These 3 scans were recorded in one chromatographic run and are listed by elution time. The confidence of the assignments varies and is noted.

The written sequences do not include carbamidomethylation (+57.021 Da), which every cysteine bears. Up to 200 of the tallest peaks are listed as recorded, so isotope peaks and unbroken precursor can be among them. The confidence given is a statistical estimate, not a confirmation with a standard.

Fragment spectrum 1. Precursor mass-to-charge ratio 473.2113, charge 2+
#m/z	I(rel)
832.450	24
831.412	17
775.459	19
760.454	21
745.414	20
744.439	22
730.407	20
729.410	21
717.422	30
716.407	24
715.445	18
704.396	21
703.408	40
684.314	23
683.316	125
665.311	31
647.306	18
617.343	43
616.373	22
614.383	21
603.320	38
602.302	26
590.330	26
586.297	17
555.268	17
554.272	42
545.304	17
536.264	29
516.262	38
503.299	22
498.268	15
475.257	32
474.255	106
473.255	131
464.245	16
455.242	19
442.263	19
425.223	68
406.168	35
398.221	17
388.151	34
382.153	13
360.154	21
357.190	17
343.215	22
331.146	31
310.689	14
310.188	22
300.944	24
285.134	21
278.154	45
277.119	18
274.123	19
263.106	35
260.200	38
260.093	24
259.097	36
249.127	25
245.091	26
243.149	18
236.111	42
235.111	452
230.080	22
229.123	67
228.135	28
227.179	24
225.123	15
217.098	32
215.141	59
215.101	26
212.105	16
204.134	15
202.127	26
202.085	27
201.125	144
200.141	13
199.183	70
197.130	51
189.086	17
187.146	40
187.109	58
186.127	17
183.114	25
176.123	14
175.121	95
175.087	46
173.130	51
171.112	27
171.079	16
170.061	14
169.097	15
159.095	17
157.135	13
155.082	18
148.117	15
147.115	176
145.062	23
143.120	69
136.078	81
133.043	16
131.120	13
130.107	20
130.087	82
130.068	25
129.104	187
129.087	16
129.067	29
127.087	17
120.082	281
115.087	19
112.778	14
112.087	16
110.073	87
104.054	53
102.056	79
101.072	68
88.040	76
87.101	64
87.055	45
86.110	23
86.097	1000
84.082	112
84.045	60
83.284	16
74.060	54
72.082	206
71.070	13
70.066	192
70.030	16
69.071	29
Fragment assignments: imm. E-H2O at 84.045 | imm. K-NH3 at 84.082 | a1 at 88.040 | imm. E at 102.056 | imm. M at 104.054 | imm. F at 120.082 | y1-H2O at 129.104 | y1-NH3 at 130.087 | y1-H2O 13C at 130.107 | y1 at 147.115 | y1 13C at 148.117 | a2 at 235.111 | a2 13C at 236.111 | b2 at 263.106 | y2 at 278.154 | internal-FEE at 406.168 | y3 at 425.223 | y4-H2O at 536.264 | y4 at 554.272 | y5-H2O at 665.311 | y5 at 683.316 | y5 13C at 684.314
Top candidate: DFEEFMK (prob. 80%)

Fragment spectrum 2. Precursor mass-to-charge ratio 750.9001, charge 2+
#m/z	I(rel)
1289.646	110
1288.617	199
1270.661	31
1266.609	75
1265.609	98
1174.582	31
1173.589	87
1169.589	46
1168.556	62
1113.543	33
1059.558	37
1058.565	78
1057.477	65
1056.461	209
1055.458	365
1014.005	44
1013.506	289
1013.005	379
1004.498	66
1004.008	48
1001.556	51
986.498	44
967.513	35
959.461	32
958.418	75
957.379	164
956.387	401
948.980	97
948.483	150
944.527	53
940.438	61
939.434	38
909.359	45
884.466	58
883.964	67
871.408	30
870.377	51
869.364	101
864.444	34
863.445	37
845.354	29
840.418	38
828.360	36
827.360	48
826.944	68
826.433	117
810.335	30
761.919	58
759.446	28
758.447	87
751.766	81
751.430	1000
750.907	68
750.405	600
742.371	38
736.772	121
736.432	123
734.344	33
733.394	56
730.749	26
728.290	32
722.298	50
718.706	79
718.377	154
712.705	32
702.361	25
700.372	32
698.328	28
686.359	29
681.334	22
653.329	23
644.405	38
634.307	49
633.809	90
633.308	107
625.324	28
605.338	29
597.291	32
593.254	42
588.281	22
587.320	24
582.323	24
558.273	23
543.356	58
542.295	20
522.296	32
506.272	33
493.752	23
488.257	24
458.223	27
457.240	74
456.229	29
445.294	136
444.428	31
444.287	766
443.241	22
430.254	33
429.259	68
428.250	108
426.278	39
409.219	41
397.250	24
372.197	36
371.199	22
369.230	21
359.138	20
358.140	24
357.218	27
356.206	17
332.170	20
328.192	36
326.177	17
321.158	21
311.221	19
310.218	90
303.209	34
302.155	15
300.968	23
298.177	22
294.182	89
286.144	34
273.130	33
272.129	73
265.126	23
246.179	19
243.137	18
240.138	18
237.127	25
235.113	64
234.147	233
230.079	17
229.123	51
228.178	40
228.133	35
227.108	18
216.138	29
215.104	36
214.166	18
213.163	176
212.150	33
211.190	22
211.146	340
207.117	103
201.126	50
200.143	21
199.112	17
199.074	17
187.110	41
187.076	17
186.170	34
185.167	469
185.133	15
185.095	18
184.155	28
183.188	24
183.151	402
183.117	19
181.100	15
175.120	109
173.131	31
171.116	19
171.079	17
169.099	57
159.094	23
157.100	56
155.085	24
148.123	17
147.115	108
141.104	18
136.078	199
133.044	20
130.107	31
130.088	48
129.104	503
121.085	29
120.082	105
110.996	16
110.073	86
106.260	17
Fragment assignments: y1-H2O at 129.104 | y1-NH3 at 130.088 | y1-H2O 13C at 130.107 | y1 at 147.115 | imm. W at 159.094 | a2 at 185.167 | a2 13C at 186.170 | b2 at 213.163 | b2 13C at 214.166 | y2-H2O at 216.138 | internal-DGG at 230.079 | y2 at 234.147 | internal-TVP at 298.177 | internal-VPI at 310.218 | internal-VPI 13C at 311.221 | b3 at 328.192 | internal-VPIS at 397.250 | y4-H2O at 426.278 | y4 at 444.287 | y4 13C at 445.294 | y5 at 543.356 | y6 at 644.405 | prec-NH3++ at 742.371 | y7 at 758.447 | y7 13C at 759.446 | b9-H2O at 940.438 | y8 at 944.527 | b9 at 958.418 | y9 at 1001.556 | b10 at 1057.477 | y10 at 1058.565 | y11 at 1173.589 | y11 13C at 1174.582 | y12 at 1288.617
Top candidate: LVDDGGWNTVPISK (prob. 99%)
Intensity explained: 27%; Order not fixed by the main ion series: L1-V2, P11-I12

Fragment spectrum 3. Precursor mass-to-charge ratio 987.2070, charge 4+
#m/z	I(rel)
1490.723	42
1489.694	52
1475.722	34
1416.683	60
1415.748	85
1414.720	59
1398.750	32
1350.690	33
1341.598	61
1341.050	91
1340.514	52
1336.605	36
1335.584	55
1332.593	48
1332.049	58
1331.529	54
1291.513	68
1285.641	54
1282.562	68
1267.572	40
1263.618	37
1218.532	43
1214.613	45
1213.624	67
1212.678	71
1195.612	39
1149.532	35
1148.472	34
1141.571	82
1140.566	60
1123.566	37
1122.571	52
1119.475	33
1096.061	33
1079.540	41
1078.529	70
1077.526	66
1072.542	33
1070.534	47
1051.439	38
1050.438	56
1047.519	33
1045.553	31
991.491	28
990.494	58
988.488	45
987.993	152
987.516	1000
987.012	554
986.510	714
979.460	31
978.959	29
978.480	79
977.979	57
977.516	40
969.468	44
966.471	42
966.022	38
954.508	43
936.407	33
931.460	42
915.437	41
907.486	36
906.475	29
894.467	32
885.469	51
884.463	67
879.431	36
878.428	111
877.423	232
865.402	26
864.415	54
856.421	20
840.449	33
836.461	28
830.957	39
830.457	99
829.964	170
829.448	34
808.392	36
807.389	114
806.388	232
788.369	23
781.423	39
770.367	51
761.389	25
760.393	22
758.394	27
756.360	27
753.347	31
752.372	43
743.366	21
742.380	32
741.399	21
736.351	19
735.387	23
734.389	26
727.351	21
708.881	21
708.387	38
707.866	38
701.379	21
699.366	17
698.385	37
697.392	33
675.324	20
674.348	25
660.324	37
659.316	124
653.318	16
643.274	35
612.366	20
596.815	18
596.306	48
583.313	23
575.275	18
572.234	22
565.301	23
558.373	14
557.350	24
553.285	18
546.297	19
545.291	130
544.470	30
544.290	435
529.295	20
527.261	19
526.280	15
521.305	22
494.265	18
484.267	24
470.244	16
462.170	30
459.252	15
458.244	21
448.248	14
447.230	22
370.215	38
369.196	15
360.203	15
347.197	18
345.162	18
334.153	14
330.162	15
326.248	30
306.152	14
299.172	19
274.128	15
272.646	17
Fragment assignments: y5++ at 272.646 | y6++ at 330.162 | y3 at 360.203 | y4 at 447.230 | internal-WSLA at 458.244 | y5-H2O at 526.280 | y5-NH3 at 527.261 | y5 at 544.290 | y5 13C at 545.291 | y5 13C2 at 546.297 | y6 at 659.316 | y6 13C at 660.324 | y7-H2O at 788.369 | y7 at 806.388 | y7 13C at 807.389 | y7 13C2 at 808.392 | y8 at 877.423 | y8 13C at 878.428 | y8 13C2 at 879.431 | y9 at 990.494 | y9 13C at 991.491 | b8 at 1050.438 | b8 13C at 1051.439 | y10 at 1077.526 | y10 13C at 1078.529 | y10 13C2 at 1079.540 | b9-H2O at 1218.532 | y11 at 1263.618 | b22-NH3++ at 1332.049 | b10 at 1335.584
Top candidate: LYREEEDDWVCCATLEGHESTVWSLAFDPSGQR as its M+3 isotope (prob. 90%)
Intensity explained: 25%; Order not fixed by the main ion series: L1-D8, W9-V10, C11-V22, G31-R33

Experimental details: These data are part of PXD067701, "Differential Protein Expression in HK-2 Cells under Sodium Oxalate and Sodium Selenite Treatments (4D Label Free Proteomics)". The sample originates from Homo sapiens. Recorded for this sample: strain: HK-2; material: cells. Protein cleavage by trypsin. Precursors were fragmented using HCD; instrument: Q Exactive.